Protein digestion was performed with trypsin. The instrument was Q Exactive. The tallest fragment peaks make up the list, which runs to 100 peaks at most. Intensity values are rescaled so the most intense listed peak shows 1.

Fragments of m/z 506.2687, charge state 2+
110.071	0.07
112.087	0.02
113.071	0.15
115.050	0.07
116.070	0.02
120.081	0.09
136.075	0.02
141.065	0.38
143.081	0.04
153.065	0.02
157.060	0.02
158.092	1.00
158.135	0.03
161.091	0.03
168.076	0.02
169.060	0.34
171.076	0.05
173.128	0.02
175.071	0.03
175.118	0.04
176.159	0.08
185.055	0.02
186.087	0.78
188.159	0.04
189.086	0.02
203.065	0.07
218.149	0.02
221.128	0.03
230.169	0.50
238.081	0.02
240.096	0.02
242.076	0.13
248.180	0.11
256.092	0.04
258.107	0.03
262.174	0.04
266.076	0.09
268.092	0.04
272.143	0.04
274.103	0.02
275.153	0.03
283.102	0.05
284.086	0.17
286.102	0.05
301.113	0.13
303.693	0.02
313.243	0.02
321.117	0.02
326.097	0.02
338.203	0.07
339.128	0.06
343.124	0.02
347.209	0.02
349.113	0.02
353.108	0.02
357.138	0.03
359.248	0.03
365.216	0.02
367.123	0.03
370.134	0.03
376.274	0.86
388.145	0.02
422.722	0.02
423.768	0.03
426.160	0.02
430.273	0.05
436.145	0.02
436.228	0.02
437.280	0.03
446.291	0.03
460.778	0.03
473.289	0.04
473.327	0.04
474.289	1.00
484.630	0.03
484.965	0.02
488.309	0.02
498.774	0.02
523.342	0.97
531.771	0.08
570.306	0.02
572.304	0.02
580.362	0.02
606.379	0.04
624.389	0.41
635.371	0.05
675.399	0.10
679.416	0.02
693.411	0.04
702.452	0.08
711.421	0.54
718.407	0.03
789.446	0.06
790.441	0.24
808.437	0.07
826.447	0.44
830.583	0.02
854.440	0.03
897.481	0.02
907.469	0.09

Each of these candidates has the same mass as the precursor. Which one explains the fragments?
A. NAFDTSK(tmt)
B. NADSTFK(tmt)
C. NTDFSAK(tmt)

Candidate B. Matched fragment ions of the b and y series: 4 for A, 9 for B and 2 for C.

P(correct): 0.99
Matched peaks:
- y(1), 376.274
- y(2), 523.342
- y(3), 624.389
- y(4), 711.421
- y(5), 826.447
- y(6), 897.481
- b(2), 186.087
- b(3), 301.113
- b(4), 388.145
- y(1)-NH3, 359.248
- y(3)-H2O, 606.379
- y(4)-H2O, 693.411
- y(4)-H2O^2+, 347.209
- y(5)-H2O, 808.437
- b(2)-H2O, 168.076
- b(2)-NH3, 169.060
- b(3)-H2O, 283.102
- b(3)-NH3, 284.086
- b(4)-H2O, 370.134
- a(2), 158.092
- int ST-CO, 161.091
- int ST-H2O, 171.076
- int DS-CO, 175.071
- int DS-H2O, 185.055
- int ST, 189.086
- int DS, 203.065
- int ADS-H2O, 256.092
- int ADS, 274.103
- Imm-F, 120.081
- whole tag, 230.169